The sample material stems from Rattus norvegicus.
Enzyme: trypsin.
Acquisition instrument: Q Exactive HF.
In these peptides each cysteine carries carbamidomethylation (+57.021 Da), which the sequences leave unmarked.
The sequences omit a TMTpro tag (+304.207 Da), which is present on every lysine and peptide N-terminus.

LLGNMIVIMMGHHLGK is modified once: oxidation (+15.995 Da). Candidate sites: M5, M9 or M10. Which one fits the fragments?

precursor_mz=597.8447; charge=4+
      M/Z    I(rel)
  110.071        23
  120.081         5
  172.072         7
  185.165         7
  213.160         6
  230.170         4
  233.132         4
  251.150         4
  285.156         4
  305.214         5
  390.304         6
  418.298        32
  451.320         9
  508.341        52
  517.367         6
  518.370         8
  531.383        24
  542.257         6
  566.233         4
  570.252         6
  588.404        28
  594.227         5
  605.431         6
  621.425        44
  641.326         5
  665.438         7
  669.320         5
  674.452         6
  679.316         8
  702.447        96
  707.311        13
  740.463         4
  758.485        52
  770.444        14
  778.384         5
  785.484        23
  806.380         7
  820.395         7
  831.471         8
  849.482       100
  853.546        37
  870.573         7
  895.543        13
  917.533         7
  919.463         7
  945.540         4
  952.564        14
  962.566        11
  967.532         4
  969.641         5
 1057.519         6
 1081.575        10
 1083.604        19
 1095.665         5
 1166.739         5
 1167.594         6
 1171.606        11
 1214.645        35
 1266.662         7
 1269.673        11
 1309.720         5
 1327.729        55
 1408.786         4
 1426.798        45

The fragment evidence, b5 at 849.482, y9 at 1327.729 and y10 at 1426.798, agrees with M5 but not with M9. The site that agrees with b5 at 849.482, y9 at 1327.729 and y10 at 1426.798 is M5 and not M10. The modification is placed on M5, which gives LLGNM[Oxidation]IVIMMGHHLGK.

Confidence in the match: 99%
Assignments: 110.07 = immonium H; 172.07 = internal GN; 185.17 = internal IV-CO; 213.16 = internal IV; 251.15 = internal HL; 285.16 = internal LGN; 305.21 = cleaved tag; 390.30 = a1; 418.30 = b1; 451.32 = y1; 508.34 = y2; 531.38 = b2; 588.40 = b3; 621.43 = y3; 674.45 = a4; 702.45 = b4; 758.49 = y4; 770.44 = y11 2+; 785.48 = b5-CH4SO; 831.47 = b5-H2O; 849.48 = b5; 895.54 = y5; 945.54 = b6-NH3; 952.56 = y6; 962.57 = b6; 1083.60 = y7; 1214.65 = y8; 1327.73 = y9; 1426.80 = y10